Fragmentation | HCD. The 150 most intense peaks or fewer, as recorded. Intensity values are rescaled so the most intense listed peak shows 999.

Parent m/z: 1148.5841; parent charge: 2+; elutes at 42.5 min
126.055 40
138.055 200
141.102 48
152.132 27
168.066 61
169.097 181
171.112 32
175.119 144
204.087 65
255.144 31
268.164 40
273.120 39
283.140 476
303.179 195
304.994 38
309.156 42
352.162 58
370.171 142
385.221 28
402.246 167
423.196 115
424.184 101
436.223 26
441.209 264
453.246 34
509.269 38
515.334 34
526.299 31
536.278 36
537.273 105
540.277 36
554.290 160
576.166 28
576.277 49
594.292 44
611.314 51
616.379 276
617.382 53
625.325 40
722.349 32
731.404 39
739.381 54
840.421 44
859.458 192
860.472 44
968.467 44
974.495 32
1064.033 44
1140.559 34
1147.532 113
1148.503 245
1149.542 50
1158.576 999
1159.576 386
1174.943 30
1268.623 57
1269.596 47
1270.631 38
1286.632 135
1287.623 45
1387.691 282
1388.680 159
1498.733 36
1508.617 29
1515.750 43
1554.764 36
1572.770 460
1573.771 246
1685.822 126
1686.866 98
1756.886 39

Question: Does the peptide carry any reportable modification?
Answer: No, there is none to report.

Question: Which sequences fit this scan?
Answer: VAPANSALGQTQPSDQDTLVQR (secure, 99%)

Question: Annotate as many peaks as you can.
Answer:
141.102,internal-AP-CO
169.097,internal-AP
171.112,b2
175.119,y1
268.164,b3
273.120,internal-ANS
283.140,internal-PAN
303.179,y2
370.171,internal-PANS
385.221,y3-NH3
402.246,y3
436.223,b5-NH3
441.209,internal-PANSA
453.246,b5
515.334,y4
540.277,b6
554.290,internal-PANSAL
594.292,b7-NH3
611.314,b7
616.379,y5
617.382,y5 isotope
731.404,y6
859.458,y7
974.495,y8
1140.559,y10-H2O
1158.576,y10
1159.576,y10 isotope
1268.623,y11-H2O
1269.596,y11-NH3
1286.632,y11
1387.691,y12
1498.733,y13-NH3
1515.750,y13
1554.764,y14-H2O
1572.770,y14
1573.771,y14 isotope
1685.822,y15
1756.886,y16

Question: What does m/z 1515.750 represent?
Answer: m/z 1515.750 = y13; the last 13 residues (QTQPSDQDTLVQR), charge 1+.